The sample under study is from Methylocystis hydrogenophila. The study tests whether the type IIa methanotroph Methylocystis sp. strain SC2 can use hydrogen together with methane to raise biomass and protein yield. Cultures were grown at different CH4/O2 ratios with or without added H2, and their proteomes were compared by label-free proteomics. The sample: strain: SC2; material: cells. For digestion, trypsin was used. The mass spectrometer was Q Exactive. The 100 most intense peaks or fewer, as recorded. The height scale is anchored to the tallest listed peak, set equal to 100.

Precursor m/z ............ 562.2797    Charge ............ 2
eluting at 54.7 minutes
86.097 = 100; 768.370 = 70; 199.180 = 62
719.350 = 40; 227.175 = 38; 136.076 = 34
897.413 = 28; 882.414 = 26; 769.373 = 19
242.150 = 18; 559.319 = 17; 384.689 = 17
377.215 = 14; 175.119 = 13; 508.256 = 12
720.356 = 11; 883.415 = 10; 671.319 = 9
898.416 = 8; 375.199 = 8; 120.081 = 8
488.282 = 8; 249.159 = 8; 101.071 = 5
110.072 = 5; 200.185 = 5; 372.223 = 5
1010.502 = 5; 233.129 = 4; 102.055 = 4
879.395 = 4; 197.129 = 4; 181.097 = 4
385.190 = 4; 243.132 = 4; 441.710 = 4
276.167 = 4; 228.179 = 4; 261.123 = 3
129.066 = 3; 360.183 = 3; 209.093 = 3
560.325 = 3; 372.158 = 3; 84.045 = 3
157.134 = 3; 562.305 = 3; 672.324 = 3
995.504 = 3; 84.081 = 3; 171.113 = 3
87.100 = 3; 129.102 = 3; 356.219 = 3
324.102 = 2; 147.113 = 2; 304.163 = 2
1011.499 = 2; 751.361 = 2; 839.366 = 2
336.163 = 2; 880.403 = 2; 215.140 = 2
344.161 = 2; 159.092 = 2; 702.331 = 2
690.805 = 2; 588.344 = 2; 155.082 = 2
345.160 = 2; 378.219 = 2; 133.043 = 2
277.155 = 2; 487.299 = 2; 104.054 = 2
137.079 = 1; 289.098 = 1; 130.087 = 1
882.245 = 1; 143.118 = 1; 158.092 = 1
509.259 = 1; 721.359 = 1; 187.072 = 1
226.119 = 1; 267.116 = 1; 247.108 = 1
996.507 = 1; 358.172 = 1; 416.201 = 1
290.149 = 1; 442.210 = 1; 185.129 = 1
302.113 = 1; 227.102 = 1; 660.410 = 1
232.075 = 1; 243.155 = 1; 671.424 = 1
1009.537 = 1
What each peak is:
imm. L/I 86.097
y6 719.350
imm. Y 136.076
y7 882.414
b3 242.150
y5 559.319
y1 175.119
y6 M+1 720.356
y7 M+1 883.415
y3 375.199
y4 488.282
internal LY-CO 249.159
a2 101.071
imm. E 102.055
y7++ 441.710
b2 129.066
y6++ 360.183
y5 M+1 560.325
imm. E-H2O 84.045
internal AL-CO 157.134
y8 995.504
imm. L/I M+1 87.100
internal YC[Carbamidomethyl] 324.102
y2 304.163
y6-NH3 702.331
internal C[Carbamidomethyl]AL 345.160
imm. C(cam) 133.043
internal LY 277.155
imm. Y M+1 137.079
y1-NH3 158.092
y6 M+2 721.359
y8 M+1 996.507
y3-NH3 358.172
y7++ M+1 442.210
internal AL 185.129
internal C[Carbamidomethyl]A 232.075
b3 M+1 243.155
Possible identities: {"GALYC[Carbamidomethyl]ALAER": "very strong, 99%"}
Chemical formula: C48H78N14O15S; Calculated monoisotopic mass: 1122.5492 Da; Mass error: -3.9 ppm; Explained intensity: 46%; Backbone bonds with an ion: 8 of 9; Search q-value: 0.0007; Order not fixed by the main ion series: G1-A2
Looks chimeric with: LLEPYMTTR (2+), giving b2 227.175, y2 276.167, b3 356.219, y3 377.215, y4 508.256, y5 671.319, y6 768.370, y7 897.413, y8 1010.502